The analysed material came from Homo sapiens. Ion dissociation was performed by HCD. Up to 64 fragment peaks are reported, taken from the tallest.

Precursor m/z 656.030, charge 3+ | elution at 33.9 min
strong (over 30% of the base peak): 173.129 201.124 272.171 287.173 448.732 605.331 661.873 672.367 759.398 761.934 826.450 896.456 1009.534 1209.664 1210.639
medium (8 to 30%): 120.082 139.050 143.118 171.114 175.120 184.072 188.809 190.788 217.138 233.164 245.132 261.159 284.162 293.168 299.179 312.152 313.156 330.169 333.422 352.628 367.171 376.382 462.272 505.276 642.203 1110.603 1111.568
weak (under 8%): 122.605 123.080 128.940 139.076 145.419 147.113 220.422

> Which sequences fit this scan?
- GSGLESIISIIHSSLAEPR - almost certain

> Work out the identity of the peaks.
mz,ion
143.12,internal GL-CO
171.11,internal GL
173.13,internal SI-CO
175.12,y1
184.07,b3-H2O
201.12,internal SI
272.17,y2
284.16,y5-H2O²⁺
293.17,y5²⁺
448.73,y8²⁺
505.28,y9²⁺
605.33,y11²⁺
661.87,y12²⁺
672.37,y6
759.40,y7
761.93,y14²⁺
826.45,y15²⁺
896.46,y8
1009.53,y9
1209.66,y11

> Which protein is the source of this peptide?
Fatty acid synthase (FASN, P49327), residues 2487 to 2505.

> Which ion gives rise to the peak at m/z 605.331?
Ion y11²⁺ is the peak at m/z 605.331: the last 11 residues (SIIHSSLAEPR), charge 2+.